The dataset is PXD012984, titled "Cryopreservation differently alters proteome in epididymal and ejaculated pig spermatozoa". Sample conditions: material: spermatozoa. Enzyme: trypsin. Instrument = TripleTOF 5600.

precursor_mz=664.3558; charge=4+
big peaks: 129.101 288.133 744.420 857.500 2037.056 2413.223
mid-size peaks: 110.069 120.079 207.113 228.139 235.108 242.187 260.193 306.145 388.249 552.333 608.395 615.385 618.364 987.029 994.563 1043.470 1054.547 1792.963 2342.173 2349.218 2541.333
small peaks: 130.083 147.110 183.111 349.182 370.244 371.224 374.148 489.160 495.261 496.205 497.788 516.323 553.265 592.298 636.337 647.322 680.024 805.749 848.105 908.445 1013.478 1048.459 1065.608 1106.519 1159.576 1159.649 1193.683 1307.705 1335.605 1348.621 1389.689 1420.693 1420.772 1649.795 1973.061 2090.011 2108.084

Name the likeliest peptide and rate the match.
1. LKASFAPM(+15.99)EDKLNQAHIEVQQLK [high]

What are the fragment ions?
110.07: imm H | 120.08: imm F | 129.10: y(1)-H2O | 147.11: y(1) | 207.11: int SF-CO | 235.11: int SF | 242.19: b(2) | 260.19: y(2) | 288.13: int ASF-H2O | 306.15: int ASF | 370.24: y(3)-H2O | 371.22: y(3)-NH3 | 388.25: y(3) | 497.79: y(8)^2+ | 516.32: y(4) | 615.39: y(5) | 618.36: b(6) | 647.32: y(16)^3+ | 744.42: y(6) | 857.50: y(7) | 994.56: y(8) | 1054.55: y(18)^2+ | 1065.61: y(9) | 1106.52: b(10) | 1193.68: y(10) | 1307.71: y(11) | 1420.77: y(12) | 1792.96: y(15) | 2037.06: y(17) | 2108.08: y(18) | 2342.17: y(20) | 2349.22: y(21)-CH4SO | 2413.22: y(21) | 2541.33: y(22)

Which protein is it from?
Outer dense fiber protein 2 (ODF2, A0A5G2QQD3), residues 506 to 528; the same sequence is also encoded elsewhere (other genes: 8).

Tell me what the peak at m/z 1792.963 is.
At m/z 1792.963 the ion is y(15), which denotes the last 15 residues (EDKLNQAHIEVQQLK), charge 1+.

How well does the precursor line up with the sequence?
Taking 664.3547 as the calculated m/z, the error equals +1.6 ppm.